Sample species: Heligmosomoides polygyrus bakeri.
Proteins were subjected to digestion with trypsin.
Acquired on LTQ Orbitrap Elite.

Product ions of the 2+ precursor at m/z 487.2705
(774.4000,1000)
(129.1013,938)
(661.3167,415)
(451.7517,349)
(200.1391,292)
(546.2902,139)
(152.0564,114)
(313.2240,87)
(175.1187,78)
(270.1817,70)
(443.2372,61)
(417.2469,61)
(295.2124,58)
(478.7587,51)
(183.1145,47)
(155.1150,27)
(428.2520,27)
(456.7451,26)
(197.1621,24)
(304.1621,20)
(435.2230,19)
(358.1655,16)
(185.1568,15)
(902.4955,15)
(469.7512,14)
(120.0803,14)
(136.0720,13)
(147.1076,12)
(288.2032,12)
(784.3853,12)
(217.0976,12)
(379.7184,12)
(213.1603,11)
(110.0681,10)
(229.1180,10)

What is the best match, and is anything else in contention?
- AKLDELER | 99%

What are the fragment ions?
y6 774.4000 | y5 661.3167 | y7++ 451.7517 | b2 200.1391 | y4 546.2902 | b3 313.2240 | y1 175.1187 | y7-NH3++ 443.2372 | y3 417.2469 | b3-H2O 295.2124 | prec-NH3++ 478.7587 | b2-NH3 183.1145 | b4 428.2520 | y2 304.1621 | y7 902.4955 | int(LD) 229.1180

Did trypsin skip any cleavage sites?
1, after K2.